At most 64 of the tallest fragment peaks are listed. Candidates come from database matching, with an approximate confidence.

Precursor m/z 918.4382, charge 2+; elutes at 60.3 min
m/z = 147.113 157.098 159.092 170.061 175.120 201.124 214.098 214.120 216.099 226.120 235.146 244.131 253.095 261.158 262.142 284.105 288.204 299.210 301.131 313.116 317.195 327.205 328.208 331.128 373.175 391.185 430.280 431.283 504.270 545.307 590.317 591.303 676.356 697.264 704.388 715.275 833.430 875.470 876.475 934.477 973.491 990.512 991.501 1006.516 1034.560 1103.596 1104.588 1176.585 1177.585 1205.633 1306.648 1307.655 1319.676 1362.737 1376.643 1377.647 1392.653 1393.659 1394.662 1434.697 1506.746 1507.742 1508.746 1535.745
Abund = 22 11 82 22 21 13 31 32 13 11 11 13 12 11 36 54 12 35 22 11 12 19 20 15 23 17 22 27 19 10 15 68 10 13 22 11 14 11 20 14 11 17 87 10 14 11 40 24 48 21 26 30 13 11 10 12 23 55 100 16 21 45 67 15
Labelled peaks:
| m/z | ion |
|---|---|
| 147.113 | y1 |
| 159.092 | W immonium |
| 244.131 | y2-H2O |
| 262.142 | y2 |
| 284.105 | b2-NH3 |
| 301.131 | b2 |
| 313.116 | internal NTD-H2O |
| 331.128 | internal NTD |
| 373.175 | y3-H2O |
| 391.185 | y3 |
| 504.270 | y4 |
| 591.303 | y5 |
| 704.388 | y6 |
| 715.275 | b6-NH3 |
| 833.430 | y7 |
| 934.477 | y8 |
| 973.491 | y9-H2O |
| 991.501 | y9 |
| 1104.588 | y10 |
| 1205.633 | y11 |
| 1319.676 | y12 |
| 1434.697 | y13 |
| 1535.745 | y14 |
First choice: WNTDNTLGTEISLEN[Deamidated]K
Assignment confidence: confident, 98%
Modified residues: deamidation on N15; Theoretical neutral mass: 1834.8585 Da; Mass error: +1.8 ppm; Matched intensity: 41%; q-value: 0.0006; Stretches of unproven order: W1-N2

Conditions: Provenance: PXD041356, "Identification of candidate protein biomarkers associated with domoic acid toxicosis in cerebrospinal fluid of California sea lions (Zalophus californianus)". The origin of the sample is Zalophus californianus. Sample conditions: material: cerebrospinal fluid; setting: stranded animals in rehabilitation, collected post-mortem. For digestion, trypsin was used. Instrument for these spectra: Orbitrap Fusion Lumos.